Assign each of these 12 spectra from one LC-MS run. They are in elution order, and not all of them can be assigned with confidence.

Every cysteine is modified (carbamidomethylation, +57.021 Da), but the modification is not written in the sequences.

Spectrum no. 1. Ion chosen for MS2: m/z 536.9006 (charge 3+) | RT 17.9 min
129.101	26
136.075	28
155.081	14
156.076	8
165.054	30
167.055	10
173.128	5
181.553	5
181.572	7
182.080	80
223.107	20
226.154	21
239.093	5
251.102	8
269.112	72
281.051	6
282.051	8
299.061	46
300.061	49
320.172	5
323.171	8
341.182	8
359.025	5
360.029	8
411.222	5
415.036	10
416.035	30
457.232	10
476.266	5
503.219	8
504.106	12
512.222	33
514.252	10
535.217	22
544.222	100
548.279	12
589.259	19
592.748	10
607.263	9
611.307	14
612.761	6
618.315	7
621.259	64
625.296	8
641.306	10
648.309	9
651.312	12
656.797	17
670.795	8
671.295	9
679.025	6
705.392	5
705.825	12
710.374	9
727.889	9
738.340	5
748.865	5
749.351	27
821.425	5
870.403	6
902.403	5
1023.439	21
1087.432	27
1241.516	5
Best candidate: RYHGHSM[+15.9949]SDPGVSY
Assignment confidence: 0.99
Mods: oxidation on M7
Assignments: y1 (182.080), y2 (269.112), b2 (320.172), b3 (457.232), b4 (514.252), b5 (651.312), b6 (738.340), b9 (1087.432), b9++ (544.222), b10++ (592.748), b11 (1241.516), b11++ (621.259), b12++ (670.795), y2-H2O (251.102), b9-CH4SO (1023.439), b9-H2O++ (535.217), internal PG (155.081), internal PGVS (341.182), imm. Y (136.075), b12++ isotope (671.295)

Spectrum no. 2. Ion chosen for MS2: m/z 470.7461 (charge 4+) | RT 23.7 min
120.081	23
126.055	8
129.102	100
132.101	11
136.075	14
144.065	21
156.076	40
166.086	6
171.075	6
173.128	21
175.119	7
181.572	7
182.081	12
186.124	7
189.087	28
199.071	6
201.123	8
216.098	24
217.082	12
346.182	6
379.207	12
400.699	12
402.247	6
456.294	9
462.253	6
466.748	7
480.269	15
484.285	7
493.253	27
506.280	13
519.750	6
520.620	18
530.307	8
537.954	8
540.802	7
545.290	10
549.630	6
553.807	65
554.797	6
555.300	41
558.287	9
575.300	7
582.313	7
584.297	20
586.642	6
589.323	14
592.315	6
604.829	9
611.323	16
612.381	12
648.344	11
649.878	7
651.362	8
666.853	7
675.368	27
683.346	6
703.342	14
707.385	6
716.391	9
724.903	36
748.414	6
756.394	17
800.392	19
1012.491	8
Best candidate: DTSQVKDKRDTINGRF
Assignment confidence: 0.99
Mods: none
Protein match: Spectrin alpha chain, non-erythrocytic 1 (SPTAN1, Q13813)
Organism: Homo sapiens
Assignments: y1 (166.086), y3 (379.207), y4 (493.253), y6 (707.385), y9++ (553.807), y10++ (611.323), y11++ (675.368), y12++ (724.903), y14+++ (555.300), b2 (217.082), y9-NH3++ (545.290), y11-NH3++ (666.853), y12-NH3++ (716.391), b2-H2O (199.071), a2 (189.087), imm. F (120.081)

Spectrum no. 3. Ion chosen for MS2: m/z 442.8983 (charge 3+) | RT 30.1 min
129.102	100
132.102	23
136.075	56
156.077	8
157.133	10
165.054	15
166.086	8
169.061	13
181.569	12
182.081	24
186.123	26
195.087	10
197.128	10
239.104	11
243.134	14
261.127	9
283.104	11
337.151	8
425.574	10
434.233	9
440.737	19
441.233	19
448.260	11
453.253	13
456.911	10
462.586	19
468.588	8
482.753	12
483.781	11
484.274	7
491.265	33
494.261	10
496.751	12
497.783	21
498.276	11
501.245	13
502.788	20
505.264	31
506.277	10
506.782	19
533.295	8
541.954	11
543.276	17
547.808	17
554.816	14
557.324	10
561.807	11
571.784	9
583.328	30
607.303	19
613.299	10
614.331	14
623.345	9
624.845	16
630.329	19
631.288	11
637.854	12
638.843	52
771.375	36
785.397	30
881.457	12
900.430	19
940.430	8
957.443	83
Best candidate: LAGKGDGNIRYY
Assignment confidence: 0.99
Mods: none
Protein match: Coronin-2B (CORO2B, Q9UQ03)
Organism: Homo sapiens
Assignments: y1 (182.081), y3 (501.245), y4 (614.331), y6 (785.397), y7 (900.430), y8 (957.443), y9++ (543.276), y10++ (571.784), y11++ (607.303), a2 (157.133), imm. Y (136.075)

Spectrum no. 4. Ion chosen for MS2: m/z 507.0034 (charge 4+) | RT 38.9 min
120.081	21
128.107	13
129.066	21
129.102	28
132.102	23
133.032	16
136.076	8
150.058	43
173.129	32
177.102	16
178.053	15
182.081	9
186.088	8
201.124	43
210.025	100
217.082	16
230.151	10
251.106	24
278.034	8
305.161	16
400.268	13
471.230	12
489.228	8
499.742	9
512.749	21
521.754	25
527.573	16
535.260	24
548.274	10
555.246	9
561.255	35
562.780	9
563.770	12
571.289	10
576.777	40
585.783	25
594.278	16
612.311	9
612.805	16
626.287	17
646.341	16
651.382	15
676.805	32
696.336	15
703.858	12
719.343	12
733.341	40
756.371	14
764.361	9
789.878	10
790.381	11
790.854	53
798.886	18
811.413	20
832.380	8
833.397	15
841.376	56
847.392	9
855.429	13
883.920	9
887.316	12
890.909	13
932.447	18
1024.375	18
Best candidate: VTDLTKVHKECCHGDLL
Assignment confidence: 0.90
Mods: only the fixed ones
Protein match: Albumin (ALB, P02769)
Organism: Bos taurus
Assignments: y1 (132.102), y13++ (798.886), y14++ (855.429), b2 (201.124), b14++ (833.397), b15++ (890.909), b15+++ (594.278), y13-H2O++ (789.878), a2 (173.129), y13-H2O++ isotope (790.381)

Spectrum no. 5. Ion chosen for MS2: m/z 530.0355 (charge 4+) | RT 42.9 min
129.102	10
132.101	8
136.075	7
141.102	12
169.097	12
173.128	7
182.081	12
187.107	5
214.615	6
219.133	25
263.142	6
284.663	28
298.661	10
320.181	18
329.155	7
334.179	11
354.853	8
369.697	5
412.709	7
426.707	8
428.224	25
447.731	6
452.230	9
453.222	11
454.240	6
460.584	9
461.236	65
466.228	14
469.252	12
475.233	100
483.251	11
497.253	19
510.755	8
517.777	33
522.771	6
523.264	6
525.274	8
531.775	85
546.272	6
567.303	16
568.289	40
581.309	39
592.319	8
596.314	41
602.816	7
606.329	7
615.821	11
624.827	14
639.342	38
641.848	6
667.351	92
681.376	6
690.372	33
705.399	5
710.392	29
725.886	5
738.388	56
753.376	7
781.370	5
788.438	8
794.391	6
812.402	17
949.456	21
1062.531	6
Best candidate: VGRDPAAAPATGNRNTHLVSL
Assignment confidence: 0.90
Mods: none
Protein match: 2-oxoglutarate dehydrogenase-like, mitochondrial (OGDHL, Q9ULD0)
Organism: Homo sapiens
Assignments: y1 (132.101), y2 (219.133), y11++ (606.329), y12++ (641.848), y13++ (690.372), y13+++ (460.584), y14++ (725.886), b4 (428.224), b4++ (214.615), b5 (525.274), b5++ (263.142), b6 (596.314), b6++ (298.661), b7 (667.351), b7++ (334.179), b8 (738.388), b8++ (369.697), a2 (129.102), a8 (710.392), internal GRD (329.155)

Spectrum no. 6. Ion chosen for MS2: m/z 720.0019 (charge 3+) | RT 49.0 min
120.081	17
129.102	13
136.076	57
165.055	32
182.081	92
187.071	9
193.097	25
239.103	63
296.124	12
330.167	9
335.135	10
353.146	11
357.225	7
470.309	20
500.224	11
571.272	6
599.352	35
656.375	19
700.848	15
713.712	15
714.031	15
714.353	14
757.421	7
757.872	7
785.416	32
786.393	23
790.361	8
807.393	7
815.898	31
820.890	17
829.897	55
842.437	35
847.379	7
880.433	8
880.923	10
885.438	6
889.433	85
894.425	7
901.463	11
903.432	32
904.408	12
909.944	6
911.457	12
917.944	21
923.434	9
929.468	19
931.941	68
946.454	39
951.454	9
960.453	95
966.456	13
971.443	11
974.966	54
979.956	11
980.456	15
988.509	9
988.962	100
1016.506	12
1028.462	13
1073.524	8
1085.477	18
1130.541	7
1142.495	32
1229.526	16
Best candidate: RSLLEGEGSSGGGGRGGGSFGGGY
Assignment confidence: 0.99
Mods: none
Protein match: Keratin, type I cytoskeletal 10 (KRT10, P13645)
Organism: Homo sapiens
Assignments: y1 (182.081), y2 (239.103), y3 (296.124), y4 (353.146), y11 (971.443), y12 (1028.462), y13 (1085.477), y14 (1142.495), y15 (1229.526), b3 (357.225), b4 (470.309), b5 (599.352), b6 (656.375), b7 (785.416), b8 (842.437), b9 (929.468), b10 (1016.506), b11 (1073.524), b12 (1130.541), b15++ (700.848), b17++ (757.872), b19++ (829.897), b20++ (903.432), b21++ (931.941), b22++ (960.453), b23++ (988.962), y4-H2O (335.135), b9-H2O (911.457), b19-H2O++ (820.890), b20-H2O++ (894.425), b21-NH3++ (923.434), b22-H2O++ (951.454), b23-H2O++ (979.956), b23-NH3++ (980.456), a7 (757.421), a10 (988.509), internal EG (187.071), imm. F (120.081), imm. Y (136.076)

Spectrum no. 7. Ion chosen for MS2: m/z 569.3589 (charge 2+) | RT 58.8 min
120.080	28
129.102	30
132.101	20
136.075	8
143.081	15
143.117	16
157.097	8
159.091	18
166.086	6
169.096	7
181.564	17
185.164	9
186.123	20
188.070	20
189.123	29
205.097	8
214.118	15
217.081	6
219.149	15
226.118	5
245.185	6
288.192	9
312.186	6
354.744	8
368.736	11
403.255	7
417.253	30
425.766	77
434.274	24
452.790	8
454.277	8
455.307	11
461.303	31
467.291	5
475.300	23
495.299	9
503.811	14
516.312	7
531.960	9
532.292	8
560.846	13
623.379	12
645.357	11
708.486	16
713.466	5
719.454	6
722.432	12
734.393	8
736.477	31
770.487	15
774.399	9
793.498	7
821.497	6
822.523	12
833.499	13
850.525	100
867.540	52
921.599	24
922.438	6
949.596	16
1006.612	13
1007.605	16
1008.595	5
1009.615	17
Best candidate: KGIRPAINVGL
Assignment confidence: 0.99
Mods: none
Protein match: ATP synthase F(1) complex subunit alpha, mitochondrial (ATP5F1A, P25705)
Organism: Homo sapiens
Assignments: y1 (132.101), y2 (189.123), y3 (288.192), y10 (1009.615), b2 (186.123), b4 (455.307), b7 (736.477), b8 (850.525), b8++ (425.766), b9 (949.596), b9++ (475.300), b10 (1006.612), b10++ (503.811), b2-NH3 (169.096), b7-NH3 (719.454), b8-NH3 (833.499), b8-NH3++ (417.253), b10-NH3++ (495.299), a7 (708.486), a9 (921.599), parent-NH3++ (560.846), internal VG-CO (129.102), internal VG (157.097), internal NV (214.118)

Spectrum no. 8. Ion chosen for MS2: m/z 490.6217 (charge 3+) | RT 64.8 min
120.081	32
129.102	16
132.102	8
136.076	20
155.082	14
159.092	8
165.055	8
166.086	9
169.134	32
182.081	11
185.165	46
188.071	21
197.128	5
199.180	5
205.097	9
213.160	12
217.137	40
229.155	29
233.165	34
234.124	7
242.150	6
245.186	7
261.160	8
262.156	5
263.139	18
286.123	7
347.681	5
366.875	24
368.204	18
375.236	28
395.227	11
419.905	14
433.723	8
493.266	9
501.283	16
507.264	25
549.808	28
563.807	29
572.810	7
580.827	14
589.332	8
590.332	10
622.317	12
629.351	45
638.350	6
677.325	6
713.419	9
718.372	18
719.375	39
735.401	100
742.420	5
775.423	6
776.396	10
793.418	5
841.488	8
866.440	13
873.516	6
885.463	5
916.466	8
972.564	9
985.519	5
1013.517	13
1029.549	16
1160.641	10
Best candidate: VLPGMVERSKGAIL
Assignment confidence: 0.90
Mods: none
Protein match: Very-long-chain 3-oxoacyl-CoA reductase (HSD17B12, Q53GQ0)
Organism: Homo sapiens
Assignments: y1 (132.102), y2 (245.186), y8 (873.516), y11 (1160.641), y11++ (580.827), y12++ (629.351), y12+++ (419.905), b2 (213.160), a2 (185.165)

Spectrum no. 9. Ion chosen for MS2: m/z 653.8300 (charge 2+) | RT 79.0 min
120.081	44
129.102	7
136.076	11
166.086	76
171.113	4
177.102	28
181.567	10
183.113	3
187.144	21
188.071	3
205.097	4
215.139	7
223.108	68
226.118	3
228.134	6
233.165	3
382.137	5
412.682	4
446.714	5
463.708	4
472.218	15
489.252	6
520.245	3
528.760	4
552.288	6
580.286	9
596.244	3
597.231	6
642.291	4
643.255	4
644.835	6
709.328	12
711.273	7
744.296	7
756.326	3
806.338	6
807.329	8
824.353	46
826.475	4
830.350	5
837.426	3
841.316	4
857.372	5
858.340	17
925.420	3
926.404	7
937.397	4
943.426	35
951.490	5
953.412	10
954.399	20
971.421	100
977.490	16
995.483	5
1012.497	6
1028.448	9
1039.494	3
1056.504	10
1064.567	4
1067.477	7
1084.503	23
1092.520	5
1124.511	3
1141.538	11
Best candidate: TLDPQELESKF
Assignment confidence: 0.85
Mods: none
Protein match: Kynurenine--oxoglutarate transaminase 3 (KYAT3, Q6YP21)
Organism: Homo sapiens
Assignments: y1 (166.086), y8 (977.490), y8++ (489.252), y9 (1092.520), b2 (215.139), a2 (187.144), imm. F (120.081)

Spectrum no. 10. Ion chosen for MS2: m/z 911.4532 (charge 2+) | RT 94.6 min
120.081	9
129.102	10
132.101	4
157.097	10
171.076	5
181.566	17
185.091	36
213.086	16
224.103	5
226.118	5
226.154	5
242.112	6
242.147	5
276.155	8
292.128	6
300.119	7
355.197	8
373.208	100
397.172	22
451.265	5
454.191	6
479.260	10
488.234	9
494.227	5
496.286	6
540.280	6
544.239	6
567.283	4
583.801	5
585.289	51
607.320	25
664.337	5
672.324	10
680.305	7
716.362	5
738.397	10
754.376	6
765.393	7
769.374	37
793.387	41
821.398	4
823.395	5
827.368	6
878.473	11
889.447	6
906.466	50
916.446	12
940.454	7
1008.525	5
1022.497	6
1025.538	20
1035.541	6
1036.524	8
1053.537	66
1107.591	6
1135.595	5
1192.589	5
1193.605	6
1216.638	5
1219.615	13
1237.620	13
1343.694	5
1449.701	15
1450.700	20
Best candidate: LLDHQGELFPSPDPSGL
Assignment confidence: 0.99
Mods: none
Protein match: Rho GTPase-activating protein 1 (ARHGAP1, Q07960)
Organism: Homo sapiens
Assignments: y1 (132.101), y3 (276.155), y4 (373.208), y5 (488.234), y6 (585.289), y7 (672.324), y8 (769.374), y9 (916.446), b4 (479.260), b5 (607.320), b6 (664.337), b7 (793.387), b8 (906.466), b9 (1053.537), b11 (1237.620), b13 (1449.701), y4-H2O (355.197), y6-H2O (567.283), b8-NH3 (889.447), b11-H2O (1219.615), a4 (451.265), a7 (765.393), a8 (878.473), a9 (1025.538), internal PS-CO (157.097), internal PS (185.091), internal PD (213.086), internal PSG-H2O (224.103), internal PSG (242.112), internal SPD (300.119), internal PSPD (397.172), internal PDPSG (454.191), internal PSPDP (494.227), imm. F (120.081), b13 isotope (1450.700)

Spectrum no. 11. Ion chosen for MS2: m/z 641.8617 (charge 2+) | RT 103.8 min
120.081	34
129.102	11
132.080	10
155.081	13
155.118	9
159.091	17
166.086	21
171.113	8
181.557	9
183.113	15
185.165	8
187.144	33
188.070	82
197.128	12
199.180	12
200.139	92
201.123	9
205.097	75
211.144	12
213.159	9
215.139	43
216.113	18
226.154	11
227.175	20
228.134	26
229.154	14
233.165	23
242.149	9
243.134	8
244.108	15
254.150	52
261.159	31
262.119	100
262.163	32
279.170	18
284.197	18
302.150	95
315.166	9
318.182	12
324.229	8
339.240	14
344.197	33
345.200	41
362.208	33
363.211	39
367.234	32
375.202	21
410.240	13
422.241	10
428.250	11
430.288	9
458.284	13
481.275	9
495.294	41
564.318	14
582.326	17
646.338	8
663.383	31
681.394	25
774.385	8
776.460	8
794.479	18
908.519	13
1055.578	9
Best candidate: NIPGVIQSVIGW
Assignment confidence: 0.85
Mods: none
Protein match: Phosphatidate cytidylyltransferase 2 (CDS2, O95674)
Organism: Homo sapiens
Assignments: y1 (205.097), y2 (262.119), y3 (375.202), y10 (1055.578), b2 (228.134), b5 (481.275), b9 (908.519), y2-H2O (244.108), a2 (200.139), internal PGV (254.150), internal QSV (315.166), internal IPGV (367.234), internal VIQS (428.250), internal PGVIQ (495.294), internal PGVIQS (582.326), imm. W (159.091)

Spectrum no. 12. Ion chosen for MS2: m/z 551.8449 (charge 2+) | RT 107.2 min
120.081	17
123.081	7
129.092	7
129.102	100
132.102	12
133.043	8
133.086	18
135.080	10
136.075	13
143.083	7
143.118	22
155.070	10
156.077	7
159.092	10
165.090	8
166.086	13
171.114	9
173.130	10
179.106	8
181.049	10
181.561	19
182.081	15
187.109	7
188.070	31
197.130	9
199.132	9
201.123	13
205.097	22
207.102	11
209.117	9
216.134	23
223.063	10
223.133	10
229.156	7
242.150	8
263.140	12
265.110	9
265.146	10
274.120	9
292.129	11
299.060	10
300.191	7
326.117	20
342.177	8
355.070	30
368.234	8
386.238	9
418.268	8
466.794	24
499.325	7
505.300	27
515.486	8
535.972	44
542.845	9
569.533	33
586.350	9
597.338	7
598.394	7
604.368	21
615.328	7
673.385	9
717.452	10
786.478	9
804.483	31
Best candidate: GLKSLVSKGTL
Assignment confidence: 0.50
Alternatives: GIKSLVSKGTL [0.50]
The I/L forms fit the peaks equally well.
Assignments for the leading candidate: y1 (132.102), y4 (418.268), y5 (505.300), y6 (604.368), y7 (717.452), y8 (804.483), y9++ (466.794), b2 (171.114), b4 (386.238), b5 (499.325), b6 (598.394), y8-H2O (786.478), b4-H2O (368.234), a2 (143.118), parent-H2O++ (542.845), internal SLV (300.191)

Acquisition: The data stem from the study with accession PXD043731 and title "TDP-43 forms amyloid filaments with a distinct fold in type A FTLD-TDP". Source organism: Homo sapiens. The protein sample was treated with chymotrypsin for digestion. MS/MS on Orbitrap Eclipse, fragmentation by HCD.